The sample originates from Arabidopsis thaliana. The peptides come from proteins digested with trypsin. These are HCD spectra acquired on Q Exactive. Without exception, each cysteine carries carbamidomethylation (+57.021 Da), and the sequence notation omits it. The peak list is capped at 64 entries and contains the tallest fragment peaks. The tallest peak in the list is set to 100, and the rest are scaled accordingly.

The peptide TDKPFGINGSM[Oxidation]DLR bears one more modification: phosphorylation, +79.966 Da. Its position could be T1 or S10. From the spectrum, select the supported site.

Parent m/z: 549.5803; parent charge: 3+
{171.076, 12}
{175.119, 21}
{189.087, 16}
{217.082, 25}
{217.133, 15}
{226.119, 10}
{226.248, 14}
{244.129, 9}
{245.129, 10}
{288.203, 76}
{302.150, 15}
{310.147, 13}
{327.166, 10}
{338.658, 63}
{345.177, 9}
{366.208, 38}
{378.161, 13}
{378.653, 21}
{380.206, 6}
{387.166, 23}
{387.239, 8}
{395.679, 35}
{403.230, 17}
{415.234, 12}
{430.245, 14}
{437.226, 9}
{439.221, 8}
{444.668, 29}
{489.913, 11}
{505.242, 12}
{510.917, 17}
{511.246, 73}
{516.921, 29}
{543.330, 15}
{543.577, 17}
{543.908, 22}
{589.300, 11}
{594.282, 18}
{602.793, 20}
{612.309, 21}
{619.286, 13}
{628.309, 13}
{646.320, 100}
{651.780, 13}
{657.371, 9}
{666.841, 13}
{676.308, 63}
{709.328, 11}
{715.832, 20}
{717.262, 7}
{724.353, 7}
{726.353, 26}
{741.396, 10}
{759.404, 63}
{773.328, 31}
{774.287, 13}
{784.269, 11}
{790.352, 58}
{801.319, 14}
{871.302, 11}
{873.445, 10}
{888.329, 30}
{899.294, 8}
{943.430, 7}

The observation of b(6) at 646.320, b(7) at 759.404 and y(7) at 888.329 is consistent with S10 and inconsistent with T1. The residue carrying it is S10: TDKPFGINGS[Phospho]M[Oxidation]DLR.

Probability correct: 0.99
Matched peaks: y(1) = 175.119 | a(2) = 189.087 | b(2) = 217.082 | int(PF-CO) = 217.133 | int(DK) = 244.129 | int(PF) = 245.129 | y(2) = 288.203 | int(PFG) = 302.150 | y(5)-H3PO4++ = 310.147 | b(3)-H2O = 327.166 | y(6)-H3PO4++ = 338.658 | b(3) = 345.177 | b(7)++ = 380.206 | y(7)-H3PO4++ = 395.679 | y(3) = 403.230 | int(PFGI) = 415.234 | int(KPFG) = 430.245 | b(8)++ = 437.226 | y(7)++ = 444.668 | parent-H3PO4+++ = 516.921 | parent-H2O+++ = 543.577 | parent-NH3+++ = 543.908 | b(5) = 589.300 | y(11)-H3PO4++ = 602.793 | y(5)-H3PO4 = 619.286 | b(6)-H2O = 628.309 | b(6) = 646.320 | y(11)++ = 651.780 | y(12)-H3PO4++ = 666.841 | y(6)-H3PO4 = 676.308 | y(12)++ = 715.832 | y(5) = 717.262 | y(13)-H3PO4++ = 724.353 | b(7)-H2O = 741.396 | b(7) = 759.404 | y(6) = 774.287 | y(7)-H3PO4 = 790.352 | y(7)-NH3 = 871.302 | b(8) = 873.445 | y(7) = 888.329